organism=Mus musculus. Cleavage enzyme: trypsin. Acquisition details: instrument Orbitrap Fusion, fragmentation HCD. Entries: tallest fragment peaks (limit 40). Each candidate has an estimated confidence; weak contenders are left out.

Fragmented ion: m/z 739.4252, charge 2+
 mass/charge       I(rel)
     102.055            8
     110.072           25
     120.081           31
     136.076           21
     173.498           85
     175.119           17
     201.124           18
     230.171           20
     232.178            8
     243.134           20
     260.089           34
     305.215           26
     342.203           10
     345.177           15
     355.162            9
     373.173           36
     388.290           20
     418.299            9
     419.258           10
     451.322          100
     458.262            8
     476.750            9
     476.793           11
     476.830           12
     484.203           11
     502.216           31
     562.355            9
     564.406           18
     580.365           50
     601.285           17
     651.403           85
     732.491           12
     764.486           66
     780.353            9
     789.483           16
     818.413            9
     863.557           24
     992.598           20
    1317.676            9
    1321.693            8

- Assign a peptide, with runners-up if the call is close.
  {"ISGDLEVLAEK(tmtpro)": 0.99}

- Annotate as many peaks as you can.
  imm(E)	102.055
b2	201.124
int LE	243.134
int SGD	260.089
intact tag	305.215
int LEV	342.203
a4	345.177
b4-H2O	355.162
b4	373.173
y1	451.322
y2-H2O	562.355
y2	580.365
y3	651.403
y4	764.486
y5	863.557
y6	992.598